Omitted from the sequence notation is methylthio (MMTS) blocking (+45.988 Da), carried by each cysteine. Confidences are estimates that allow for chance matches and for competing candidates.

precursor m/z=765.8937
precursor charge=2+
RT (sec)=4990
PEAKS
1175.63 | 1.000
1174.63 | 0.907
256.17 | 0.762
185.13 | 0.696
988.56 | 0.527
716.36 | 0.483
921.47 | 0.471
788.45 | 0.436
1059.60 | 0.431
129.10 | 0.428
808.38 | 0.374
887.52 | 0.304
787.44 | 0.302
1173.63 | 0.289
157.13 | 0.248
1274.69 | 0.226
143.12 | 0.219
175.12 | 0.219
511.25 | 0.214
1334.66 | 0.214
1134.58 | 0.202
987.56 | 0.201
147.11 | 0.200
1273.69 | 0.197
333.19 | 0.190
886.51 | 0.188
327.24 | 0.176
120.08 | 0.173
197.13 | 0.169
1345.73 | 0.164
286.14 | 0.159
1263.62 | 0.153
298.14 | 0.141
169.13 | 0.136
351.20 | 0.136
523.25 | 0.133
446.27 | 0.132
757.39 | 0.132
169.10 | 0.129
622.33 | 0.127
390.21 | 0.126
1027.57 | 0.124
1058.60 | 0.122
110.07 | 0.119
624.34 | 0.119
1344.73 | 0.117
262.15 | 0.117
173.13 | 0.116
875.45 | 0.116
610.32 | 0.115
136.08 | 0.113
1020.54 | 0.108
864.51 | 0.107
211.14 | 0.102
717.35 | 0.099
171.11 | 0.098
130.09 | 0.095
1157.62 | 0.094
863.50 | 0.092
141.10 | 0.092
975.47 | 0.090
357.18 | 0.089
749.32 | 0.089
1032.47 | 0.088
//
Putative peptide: VPAENVLGEVGDGFK - 0.99
Formula: C68H107N17O23; Precursor error: +0.2 ppm; Matched intensity: 31%; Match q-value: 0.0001; Protein's organism: Rattus norvegicus
Annotation:
ion	m/z
y14^2+	716.36
y9	921.47
y1-H2O	129.10
y8	808.38
b5	511.25
y13	1334.66
y11	1134.58
y1	147.11
immonium F	120.08
b2	197.13
int. GEV	286.14
y12	1263.62
int. PAE	298.14
a2	169.13
y3	351.20
y5	523.25
precursor-NH3^2+	757.39
y6	622.33
int. PAENVL	624.34
b6	610.32
y10	1020.54
y1-NH3	130.09
Likely also present: LAAVDATVNQVLASR (2+), giving y1 175.12, b2 185.13, b3 256.17, y2 262.15, y3 333.19, y4 446.27, y7 787.44, y8 886.51, y9 987.56, y10 1058.60, y11 1173.63

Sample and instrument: Sample organism: Rattus norvegicus. The sample: strain: BXH6 recombinant inbred; material: liver; genotype: Tuft1 nonsense mutant. The proteins were cleaved with trypsin. Instrument and fragmentation method: Orbitrap Exploris 480, HCD.